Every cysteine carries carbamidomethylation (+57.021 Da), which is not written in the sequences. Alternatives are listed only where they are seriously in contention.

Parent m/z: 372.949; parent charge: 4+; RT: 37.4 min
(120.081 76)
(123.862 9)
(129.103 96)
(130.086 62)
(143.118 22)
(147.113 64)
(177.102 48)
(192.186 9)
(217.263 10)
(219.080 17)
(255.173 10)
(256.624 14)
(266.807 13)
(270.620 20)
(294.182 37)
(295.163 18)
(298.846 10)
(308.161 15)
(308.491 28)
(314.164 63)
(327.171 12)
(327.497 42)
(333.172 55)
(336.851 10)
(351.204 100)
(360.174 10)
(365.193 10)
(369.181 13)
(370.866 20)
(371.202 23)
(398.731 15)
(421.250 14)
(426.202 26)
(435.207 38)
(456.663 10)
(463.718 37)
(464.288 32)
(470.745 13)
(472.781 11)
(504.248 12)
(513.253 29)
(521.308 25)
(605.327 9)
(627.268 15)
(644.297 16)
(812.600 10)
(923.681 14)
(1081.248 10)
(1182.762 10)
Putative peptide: DMRHSKNVGLGFK - 0.99
Mods: none | Elemental formula: C64H105N21O18S | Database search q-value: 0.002 | Protein match: Small ribosomal subunit protein uS17 (LOC113499276, A0A7E5W5J4) | Location: 27-39 | Species: Trichoplusia ni | Observed mass: 1487.767 Da | Peptide ends: one end was not made by the enzyme
Identified fragments: 351.204 = y(3); 129.103 = y(1)-18; 120.081 = F immonium; 147.113 = y(1); 130.086 = y(1)-17; 435.207 = b(7)^2+; 294.182 = y(2); 464.288 = y(4); 513.253 = b(9)^2+; 426.202 = b(7)-18^2+; 521.308 = y(5); 270.620 = b(4)^2+; 219.080 = a(2); 627.268 = b(5); 369.181 = b(6)-18^2+; 504.248 = b(9)-18^2+

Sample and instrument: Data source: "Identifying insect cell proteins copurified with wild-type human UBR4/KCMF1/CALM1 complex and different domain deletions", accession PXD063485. Source organism: Trichoplusia ni. Conditions of this sample: strain: High Five cells; material: purified recombinant human UBR4/KCMF1/CALM1 complex with copurified insect proteins; extract: HisTrap affinity and size-exclusion purification. Enzyme: Asp-N. Instrument used: Orbitrap Exploris 480. Fragmentation used: HCD.